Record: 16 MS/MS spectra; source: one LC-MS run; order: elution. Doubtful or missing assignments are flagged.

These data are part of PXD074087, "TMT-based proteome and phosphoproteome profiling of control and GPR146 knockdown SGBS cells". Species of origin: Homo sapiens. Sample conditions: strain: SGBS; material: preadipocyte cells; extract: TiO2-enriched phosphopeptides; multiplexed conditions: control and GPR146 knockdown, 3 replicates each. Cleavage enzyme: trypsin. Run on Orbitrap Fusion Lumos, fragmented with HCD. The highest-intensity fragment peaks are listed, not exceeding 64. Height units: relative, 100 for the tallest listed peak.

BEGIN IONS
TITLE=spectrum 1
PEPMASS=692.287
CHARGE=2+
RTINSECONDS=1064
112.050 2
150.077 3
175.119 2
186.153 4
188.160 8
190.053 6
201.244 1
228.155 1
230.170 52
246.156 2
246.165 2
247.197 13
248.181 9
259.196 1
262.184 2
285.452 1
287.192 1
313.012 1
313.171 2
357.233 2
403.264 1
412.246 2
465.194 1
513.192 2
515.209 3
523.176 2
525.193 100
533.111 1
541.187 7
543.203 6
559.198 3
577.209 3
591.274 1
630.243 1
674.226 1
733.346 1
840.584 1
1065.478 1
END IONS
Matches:
1. [Acetyl]-M[Oxidation]ESGSTAASEEAR (90%)
PTMs: acetylation on the N-terminus and oxidation on M1
Calculated mass: 1382.5620 Da
Share of listed intensity explained: 5%
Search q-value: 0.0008
Organism: Homo sapiens
Assignments:
m/z 190.05: b1
m/z 175.12: y1
m/z 246.16: y2
m/z 733.35: y7
m/z 591.27: y5
m/z 1065.48: y11

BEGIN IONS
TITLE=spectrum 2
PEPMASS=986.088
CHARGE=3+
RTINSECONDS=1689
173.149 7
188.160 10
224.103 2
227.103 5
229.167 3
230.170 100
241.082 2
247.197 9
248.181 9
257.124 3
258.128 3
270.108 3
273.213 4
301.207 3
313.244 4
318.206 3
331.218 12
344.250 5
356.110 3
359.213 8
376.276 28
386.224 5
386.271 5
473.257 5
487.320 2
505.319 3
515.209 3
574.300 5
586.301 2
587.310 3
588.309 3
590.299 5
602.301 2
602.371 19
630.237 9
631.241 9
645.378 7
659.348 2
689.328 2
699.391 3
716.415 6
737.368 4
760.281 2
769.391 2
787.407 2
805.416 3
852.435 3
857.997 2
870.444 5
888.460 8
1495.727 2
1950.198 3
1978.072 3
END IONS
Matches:
1. [TMT6plex]-ENQS[Phospho]EGK[TMT6plex]GSDS[Phospho]DSEGDNPEK[TMT6plex] (15%)
2. [TMT6plex]-ENQS[Phospho]EGK[TMT6plex]GS[Phospho]DSDSEGDNPEK[TMT6plex] (15%)
3. [TMT6plex]-ENQS[Phospho]EGK[TMT6plex]GSDSDS[Phospho]EGDNPEK[TMT6plex] (10%)
4. [TMT6plex]-ENQSEGK[TMT6plex]GSDS[Phospho]DS[Phospho]EGDNPEK[TMT6plex] (10%)
5. something unlisted (50%)
Assignments (best match):
m/z 230.17: tag ion
m/z 376.28: y1
m/z 602.37: y3
m/z 331.22: a1
m/z 888.46: y6
m/z 359.21: b1
m/z 716.42: y4
m/z 870.44: y6-H2O
m/z 473.26: b2
m/z 699.39: y4-NH3
m/z 505.32: y2

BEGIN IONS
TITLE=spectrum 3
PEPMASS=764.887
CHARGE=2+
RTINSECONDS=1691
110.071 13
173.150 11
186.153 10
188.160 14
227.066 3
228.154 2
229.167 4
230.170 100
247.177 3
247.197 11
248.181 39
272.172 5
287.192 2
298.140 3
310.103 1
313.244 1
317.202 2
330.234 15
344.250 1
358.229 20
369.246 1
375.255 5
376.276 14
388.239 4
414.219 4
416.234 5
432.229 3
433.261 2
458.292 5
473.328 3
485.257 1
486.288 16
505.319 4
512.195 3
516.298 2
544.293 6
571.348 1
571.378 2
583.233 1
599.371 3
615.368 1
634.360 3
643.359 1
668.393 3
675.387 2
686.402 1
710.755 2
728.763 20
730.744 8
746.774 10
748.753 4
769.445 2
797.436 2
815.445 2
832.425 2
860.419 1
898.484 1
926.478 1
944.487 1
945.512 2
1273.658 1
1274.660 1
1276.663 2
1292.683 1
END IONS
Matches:
1. [TMT6plex]-QQLS[Phospho]EEEK[TMT6plex] (90%)
PTMs: a TMT 6/10/11-plex tag on the N-terminus, phosphorylation on S4 and a TMT 6/10/11-plex tag on K8
Calculated mass: 1527.7587 Da
Share of listed intensity explained: 46%
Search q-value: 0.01
Organism: Homo sapiens
Assignments:
m/z 230.17: tag ion
m/z 358.23: b1
m/z 486.29: b2
m/z 330.23: a1
m/z 376.28: y1
m/z 458.29: a2
m/z 505.32: y2
m/z 634.36: y3
m/z 599.37: b3
m/z 668.39: b4-H3PO4
m/z 832.43: y5-H3PO4
m/z 571.38: a3
m/z 797.44: b5-H3PO4
m/z 945.51: y6-H3PO4
m/z 926.48: b6-H3PO4

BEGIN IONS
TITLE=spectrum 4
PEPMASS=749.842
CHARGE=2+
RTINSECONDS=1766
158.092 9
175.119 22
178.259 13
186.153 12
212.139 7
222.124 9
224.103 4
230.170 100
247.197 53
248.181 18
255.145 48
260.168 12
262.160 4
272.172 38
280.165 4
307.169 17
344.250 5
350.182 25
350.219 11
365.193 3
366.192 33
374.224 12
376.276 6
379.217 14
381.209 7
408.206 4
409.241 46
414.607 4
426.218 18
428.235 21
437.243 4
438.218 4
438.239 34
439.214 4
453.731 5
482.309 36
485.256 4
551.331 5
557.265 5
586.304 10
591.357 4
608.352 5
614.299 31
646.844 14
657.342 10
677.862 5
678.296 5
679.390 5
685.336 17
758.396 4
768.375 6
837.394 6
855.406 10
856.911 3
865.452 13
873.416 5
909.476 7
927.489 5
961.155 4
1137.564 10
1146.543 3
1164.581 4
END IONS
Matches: unknown

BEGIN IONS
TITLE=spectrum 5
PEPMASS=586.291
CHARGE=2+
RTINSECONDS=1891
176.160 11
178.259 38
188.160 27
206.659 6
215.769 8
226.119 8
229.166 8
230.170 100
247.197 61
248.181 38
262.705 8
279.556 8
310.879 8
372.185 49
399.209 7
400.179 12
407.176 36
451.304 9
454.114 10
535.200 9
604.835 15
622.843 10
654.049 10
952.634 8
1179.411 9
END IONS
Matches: not identified

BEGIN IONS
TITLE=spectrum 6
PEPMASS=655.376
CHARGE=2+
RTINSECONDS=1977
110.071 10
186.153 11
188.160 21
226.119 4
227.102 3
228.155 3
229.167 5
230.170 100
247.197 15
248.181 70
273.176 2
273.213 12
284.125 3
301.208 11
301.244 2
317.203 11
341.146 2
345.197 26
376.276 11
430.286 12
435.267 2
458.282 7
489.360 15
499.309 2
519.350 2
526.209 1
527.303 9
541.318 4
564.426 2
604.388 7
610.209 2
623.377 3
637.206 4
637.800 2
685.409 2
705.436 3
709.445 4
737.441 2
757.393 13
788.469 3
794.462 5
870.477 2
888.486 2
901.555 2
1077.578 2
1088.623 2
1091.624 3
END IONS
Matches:
1. [TMT6plex]-DLM[Oxidation]TDLK[TMT6plex] (90%)
PTMs: a TMT 6/10/11-plex tag on the N-terminus, oxidation on M3 and a TMT 6/10/11-plex tag on K7
Calculated mass: 1308.7365 Da
Share of listed intensity explained: 50%
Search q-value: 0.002
Organism: Homo sapiens
Assignments:
m/z 230.17: tag ion
m/z 345.20: b1
m/z 489.36: y2
m/z 757.39: b5-CH4SO
m/z 430.29: a2
m/z 376.28: y1
m/z 317.20: a1
m/z 604.39: y3
m/z 458.28: b2
m/z 541.32: b3-CH4SO
m/z 705.44: y4
m/z 788.47: y5-CH4SO
m/z 623.38: p-CH4SO(2+)
m/z 901.56: y6-CH4SO
m/z 870.48: b6-CH4SO

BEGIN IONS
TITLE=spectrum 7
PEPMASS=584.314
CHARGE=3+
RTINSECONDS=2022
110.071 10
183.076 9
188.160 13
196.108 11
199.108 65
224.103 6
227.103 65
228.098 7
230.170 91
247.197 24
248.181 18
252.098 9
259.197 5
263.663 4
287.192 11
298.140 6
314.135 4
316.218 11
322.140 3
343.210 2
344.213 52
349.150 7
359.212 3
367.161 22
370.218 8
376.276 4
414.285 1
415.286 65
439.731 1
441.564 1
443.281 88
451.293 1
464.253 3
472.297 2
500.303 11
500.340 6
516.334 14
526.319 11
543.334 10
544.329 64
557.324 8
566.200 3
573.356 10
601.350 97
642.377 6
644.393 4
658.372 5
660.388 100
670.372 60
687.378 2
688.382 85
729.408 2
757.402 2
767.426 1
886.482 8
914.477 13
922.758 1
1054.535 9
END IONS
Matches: no confident match

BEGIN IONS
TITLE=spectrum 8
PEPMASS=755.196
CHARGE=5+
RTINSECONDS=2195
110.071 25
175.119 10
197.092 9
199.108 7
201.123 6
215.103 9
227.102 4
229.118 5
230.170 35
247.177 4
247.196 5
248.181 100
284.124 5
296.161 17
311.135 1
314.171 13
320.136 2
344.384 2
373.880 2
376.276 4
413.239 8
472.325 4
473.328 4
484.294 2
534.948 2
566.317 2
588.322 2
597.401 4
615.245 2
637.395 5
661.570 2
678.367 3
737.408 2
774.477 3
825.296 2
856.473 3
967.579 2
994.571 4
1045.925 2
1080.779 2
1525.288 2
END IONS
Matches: no reliable match

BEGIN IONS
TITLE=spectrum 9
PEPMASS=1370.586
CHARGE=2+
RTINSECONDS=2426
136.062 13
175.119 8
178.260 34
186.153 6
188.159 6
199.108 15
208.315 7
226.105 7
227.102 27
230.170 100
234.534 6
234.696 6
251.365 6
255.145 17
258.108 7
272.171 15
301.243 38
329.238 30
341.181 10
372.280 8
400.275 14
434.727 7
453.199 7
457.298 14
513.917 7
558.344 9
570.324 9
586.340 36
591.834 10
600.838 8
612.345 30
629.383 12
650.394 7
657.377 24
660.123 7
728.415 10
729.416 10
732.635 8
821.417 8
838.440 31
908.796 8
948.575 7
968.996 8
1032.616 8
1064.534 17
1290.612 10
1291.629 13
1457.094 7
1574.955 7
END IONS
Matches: no reliable match

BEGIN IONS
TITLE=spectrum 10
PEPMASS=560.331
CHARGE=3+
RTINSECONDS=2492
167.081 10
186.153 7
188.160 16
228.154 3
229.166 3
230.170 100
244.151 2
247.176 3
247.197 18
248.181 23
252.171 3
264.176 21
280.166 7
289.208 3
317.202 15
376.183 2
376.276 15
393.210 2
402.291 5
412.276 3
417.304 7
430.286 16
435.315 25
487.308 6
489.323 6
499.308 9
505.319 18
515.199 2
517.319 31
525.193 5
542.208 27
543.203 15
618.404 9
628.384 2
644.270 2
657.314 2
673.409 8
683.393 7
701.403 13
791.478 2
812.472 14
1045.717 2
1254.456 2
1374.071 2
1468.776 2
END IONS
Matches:
1. [TMT6plex]-SLSRS[Phospho]PLPRK[TMT6plex] (55%)
2. something unlisted (45%)
Assignments:
m/z 230.17: tag ion
m/z 517.32: b3
m/z 430.29: b2
m/z 376.28: y1
m/z 317.20: b1
m/z 499.31: b3-H2O
m/z 489.32: a3
m/z 402.29: a2
m/z 412.28: b2-H2O
m/z 289.21: a1

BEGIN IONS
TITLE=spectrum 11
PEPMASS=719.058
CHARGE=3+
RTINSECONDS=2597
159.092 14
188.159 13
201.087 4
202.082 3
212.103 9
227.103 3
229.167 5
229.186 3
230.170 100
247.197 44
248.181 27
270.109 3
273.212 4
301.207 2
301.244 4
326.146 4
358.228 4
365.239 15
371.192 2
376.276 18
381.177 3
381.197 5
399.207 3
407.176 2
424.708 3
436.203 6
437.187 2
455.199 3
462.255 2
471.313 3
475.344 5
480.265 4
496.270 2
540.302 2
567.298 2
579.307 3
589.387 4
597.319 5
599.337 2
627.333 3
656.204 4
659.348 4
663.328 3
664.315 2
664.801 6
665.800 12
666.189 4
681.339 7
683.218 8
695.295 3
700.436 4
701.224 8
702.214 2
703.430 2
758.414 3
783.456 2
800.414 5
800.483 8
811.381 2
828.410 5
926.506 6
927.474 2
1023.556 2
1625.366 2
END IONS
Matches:
1. [TMT6plex]-NSSYFVEWIPNNVK[TMT6plex] (99%)
PTMs: a TMT 6/10/11-plex tag on the N-terminus and a TMT 6/10/11-plex tag on K14
Calculated mass: 2154.1515 Da
Share of listed intensity explained: 40%
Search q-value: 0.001
Assignments:
m/z 230.17: tag ion
m/z 376.28: y1
m/z 159.09: imm(W)
m/z 800.48: y5
m/z 681.34: b4
m/z 475.34: y2
m/z 800.41: a5
m/z 828.41: b5
m/z 589.39: y3
m/z 663.33: b4-H2O
m/z 703.43: y4
m/z 664.32: b4-NH3
m/z 927.47: b6
m/z 811.38: b5-NH3
m/z 783.46: y5-NH3

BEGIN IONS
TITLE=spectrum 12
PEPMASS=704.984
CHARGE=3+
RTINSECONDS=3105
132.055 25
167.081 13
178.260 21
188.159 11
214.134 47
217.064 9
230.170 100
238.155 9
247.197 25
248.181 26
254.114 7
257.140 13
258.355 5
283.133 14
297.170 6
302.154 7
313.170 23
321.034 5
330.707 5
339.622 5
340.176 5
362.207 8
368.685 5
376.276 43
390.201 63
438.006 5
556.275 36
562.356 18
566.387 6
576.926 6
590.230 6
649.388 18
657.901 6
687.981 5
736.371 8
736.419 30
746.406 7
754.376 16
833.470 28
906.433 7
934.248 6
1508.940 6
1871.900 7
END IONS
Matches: no peptide assigned

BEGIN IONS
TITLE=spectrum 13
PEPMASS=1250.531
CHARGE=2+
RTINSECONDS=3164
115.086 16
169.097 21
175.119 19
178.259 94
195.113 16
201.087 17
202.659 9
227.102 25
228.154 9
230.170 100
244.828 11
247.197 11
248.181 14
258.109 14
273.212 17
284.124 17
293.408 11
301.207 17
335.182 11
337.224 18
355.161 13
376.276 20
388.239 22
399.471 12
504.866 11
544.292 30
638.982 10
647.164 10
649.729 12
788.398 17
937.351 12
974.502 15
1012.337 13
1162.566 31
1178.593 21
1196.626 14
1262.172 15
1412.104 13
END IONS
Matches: unassigned

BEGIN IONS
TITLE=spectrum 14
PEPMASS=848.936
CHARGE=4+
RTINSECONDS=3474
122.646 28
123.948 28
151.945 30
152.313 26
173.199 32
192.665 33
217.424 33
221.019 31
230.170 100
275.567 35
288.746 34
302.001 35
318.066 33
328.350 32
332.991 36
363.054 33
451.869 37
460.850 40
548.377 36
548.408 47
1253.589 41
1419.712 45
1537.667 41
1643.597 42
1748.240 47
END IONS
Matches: none found

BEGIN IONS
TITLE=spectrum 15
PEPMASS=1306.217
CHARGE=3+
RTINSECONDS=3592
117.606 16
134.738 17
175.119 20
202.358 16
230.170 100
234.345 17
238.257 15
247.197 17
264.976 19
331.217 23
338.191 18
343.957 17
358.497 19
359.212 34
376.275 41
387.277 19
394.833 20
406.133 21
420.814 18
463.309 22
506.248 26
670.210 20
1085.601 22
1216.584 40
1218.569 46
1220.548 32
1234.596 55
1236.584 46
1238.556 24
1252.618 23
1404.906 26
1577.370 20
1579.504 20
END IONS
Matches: not identified

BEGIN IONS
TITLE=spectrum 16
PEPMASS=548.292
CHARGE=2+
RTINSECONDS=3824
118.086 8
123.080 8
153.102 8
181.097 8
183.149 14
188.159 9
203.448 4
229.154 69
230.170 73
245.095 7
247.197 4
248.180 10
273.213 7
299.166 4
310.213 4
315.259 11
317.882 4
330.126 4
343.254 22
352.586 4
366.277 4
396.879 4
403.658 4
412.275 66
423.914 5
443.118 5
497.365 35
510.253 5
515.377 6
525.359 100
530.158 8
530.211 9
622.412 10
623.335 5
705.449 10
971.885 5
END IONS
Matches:
1. [TMT6plex]-LS[Phospho]LPM[Oxidation]PI (75%)
2. something unlisted (25%)
Assignments:
m/z 525.36: b3-H3PO4
m/z 230.17: tag ion
m/z 229.15: y2
m/z 412.28: b2-H3PO4
m/z 343.25: b1
m/z 315.26: a1
m/z 622.41: b4-H3PO4
m/z 245.10: internal PM[Oxidation]
m/z 510.25: b2
m/z 623.34: b3